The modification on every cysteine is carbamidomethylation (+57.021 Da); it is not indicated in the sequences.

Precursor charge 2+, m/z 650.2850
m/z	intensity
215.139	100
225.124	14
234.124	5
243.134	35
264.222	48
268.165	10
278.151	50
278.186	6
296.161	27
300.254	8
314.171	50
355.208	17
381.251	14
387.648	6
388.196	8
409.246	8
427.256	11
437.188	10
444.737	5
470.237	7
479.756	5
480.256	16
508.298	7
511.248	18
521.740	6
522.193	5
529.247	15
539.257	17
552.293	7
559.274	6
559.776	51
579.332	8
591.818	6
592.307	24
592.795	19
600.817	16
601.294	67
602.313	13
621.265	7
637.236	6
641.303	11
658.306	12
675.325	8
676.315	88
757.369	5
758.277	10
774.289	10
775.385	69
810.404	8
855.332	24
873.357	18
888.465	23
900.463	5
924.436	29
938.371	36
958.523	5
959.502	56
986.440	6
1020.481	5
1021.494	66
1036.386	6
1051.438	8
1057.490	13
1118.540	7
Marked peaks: 264.222 (y2); 508.298 (y4); 579.332 (y5); 810.404 (y7); 924.436 (y8); 1021.494 (y9); 511.248 (y9(2+)); 1118.540 (y10); 559.776 (y10(2+)); 278.151 (b3-H3PO4); 938.371 (b9-H3PO4); 1051.438 (b10-H3PO4); 601.294 (parent-H3PO4(2+))
Match: T[Phospho]PPNCAAEDIK[Label:2H(4)] (99%)
Modifications: phosphorylation on T1 and a SILAC label on K11
Chemical formula: C50H79[2H]4N14O22PS
Calculated mass: 1298.5516 Da
Precursor error: +3.0 ppm
Explained intensity: 31%
Backbone bonds with an ion: 7 of 10
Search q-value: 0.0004
From protein: Zinc finger protein 608 (ZNF608, Q9ULD9)
Precursor neutral mass: 1298.555 Da
Order not shown by the fragments: C5-A6, E8-D9, I10-K11

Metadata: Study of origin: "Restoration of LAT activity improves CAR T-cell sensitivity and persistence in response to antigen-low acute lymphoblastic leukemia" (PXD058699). Sample species: Homo sapiens. Conditions of this sample: strain: Jurkat (CD22BBz CAR clone) co-incubated with NALM6; material: cells; time: 15 min co-incubation; extract: phosphopeptides (TiO2 and Fe-NTA enrichment); fraction: high pH fraction 5. Digestion protease: trypsin. The instrument was Q Exactive HF-X, and the fragmentation method was HCD.